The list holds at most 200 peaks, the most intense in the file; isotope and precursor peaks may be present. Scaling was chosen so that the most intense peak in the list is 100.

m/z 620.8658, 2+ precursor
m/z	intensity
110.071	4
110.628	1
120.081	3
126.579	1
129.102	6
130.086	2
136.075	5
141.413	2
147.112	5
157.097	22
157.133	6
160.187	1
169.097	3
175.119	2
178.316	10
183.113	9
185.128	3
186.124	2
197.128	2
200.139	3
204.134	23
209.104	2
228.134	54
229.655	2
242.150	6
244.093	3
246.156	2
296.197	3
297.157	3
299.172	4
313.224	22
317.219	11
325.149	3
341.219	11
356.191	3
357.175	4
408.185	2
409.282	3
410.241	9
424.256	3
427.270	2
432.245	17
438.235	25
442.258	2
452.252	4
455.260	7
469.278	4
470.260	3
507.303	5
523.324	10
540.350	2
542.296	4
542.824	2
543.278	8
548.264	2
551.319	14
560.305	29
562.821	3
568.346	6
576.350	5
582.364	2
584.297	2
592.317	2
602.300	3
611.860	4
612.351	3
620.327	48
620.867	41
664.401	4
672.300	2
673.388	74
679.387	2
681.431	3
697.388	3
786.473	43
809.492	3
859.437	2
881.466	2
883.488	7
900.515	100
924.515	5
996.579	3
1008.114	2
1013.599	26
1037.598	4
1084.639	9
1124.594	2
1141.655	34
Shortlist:
* VGALNLLQDLGK [0.99]
Formula: C55H97N15O17
Calculated monoisotopic mass: 1239.7187 Da
Error: -1.3 ppm
Bonds covered: 11 of 11
Ion assignments:
y1 147.112
y2 204.134
y3 317.219
y4 432.245
y5 560.305
y6 673.388
y7 786.473
y8 900.515
y9 1013.599
y9²⁺ 507.303
y10 1084.639
y10²⁺ 542.824
y11 1141.655
b2 157.097
b3 228.134
b4 341.219
b5 455.260
b6 568.346
b7 681.431
b8 809.492
b9 924.515
b10 1037.598
y1-NH3 130.086
y2-H2O 186.124
y5-H2O 542.296
y5-NH3 543.278
y8-NH3 883.488
y9-NH3 996.579
y11-NH3²⁺ 562.821
b5-NH3 438.235
b6-NH3 551.319
b7-NH3 664.401
a2 129.102
a3 200.139
a4 313.224
a6 540.350
prec-H2O²⁺ 611.860
prec-NH3²⁺ 612.351
prec²⁺ 620.867
AL-CO internal 157.133
AL internal 185.128
LQ internal 242.150
QD internal 244.093
ALN internal 299.172
GALN internal 356.191
LQD internal 357.175
NLLQ internal 469.278
LLQD internal 470.260

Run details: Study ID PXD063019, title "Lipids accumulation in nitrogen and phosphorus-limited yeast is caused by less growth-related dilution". Species listed for the study: Yarrowia lipolytica and Rhodotorula toruloides. Sample details: strain: IFO0880; material: cells; method: label-free data-dependent acquisition, Orbitrap Fusion Lumos. Proteolysis was carried out with trypsin. Tandem mass spectra were obtained by HCD.